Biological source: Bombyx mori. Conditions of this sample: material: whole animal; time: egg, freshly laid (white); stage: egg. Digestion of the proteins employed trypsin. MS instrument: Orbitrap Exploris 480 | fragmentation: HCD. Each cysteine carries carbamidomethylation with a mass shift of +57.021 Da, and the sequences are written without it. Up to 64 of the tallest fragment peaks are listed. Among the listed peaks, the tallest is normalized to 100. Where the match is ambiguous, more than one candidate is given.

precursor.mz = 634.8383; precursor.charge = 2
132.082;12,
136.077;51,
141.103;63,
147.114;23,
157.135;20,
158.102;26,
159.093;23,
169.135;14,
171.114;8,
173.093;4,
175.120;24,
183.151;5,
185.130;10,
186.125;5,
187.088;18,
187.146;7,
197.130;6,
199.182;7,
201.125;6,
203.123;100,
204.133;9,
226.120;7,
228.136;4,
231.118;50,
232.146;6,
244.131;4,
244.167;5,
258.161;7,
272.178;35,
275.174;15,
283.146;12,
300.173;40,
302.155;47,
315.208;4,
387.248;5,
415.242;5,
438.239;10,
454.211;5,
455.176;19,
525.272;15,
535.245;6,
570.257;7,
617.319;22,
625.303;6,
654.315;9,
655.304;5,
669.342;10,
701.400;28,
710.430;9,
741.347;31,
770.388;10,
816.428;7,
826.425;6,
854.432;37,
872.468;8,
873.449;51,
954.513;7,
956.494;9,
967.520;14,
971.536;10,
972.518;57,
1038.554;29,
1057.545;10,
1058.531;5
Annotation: y1+ (147.114), y2+ (204.133), y3+ (275.174), y4+ (438.239), y5+ (525.272), y6+ (654.315), y7+ (741.347), y8+ (854.432), y9+ (967.520), y10+ (1038.554), b2+ (231.118), b3+ (302.155), b4+ (415.242), y2-H2O+ (186.125), a2+ (203.123), a4+ (387.248), immonium Y (136.077)
Peptide matches: {"MVAILSESYAGK": "firm"}
Modified residues: none
Elemental formula: C56H93N13O18S
Share of listed intensity explained: 40%
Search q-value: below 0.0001
Observed mass: 1267.662 Da
Likely interfering peptide: LPTSVTPSFYR [z=2] - y1+ (175.120), y5+ (669.342), y6+ (770.388), y8+ (956.494), y9+ (1057.545)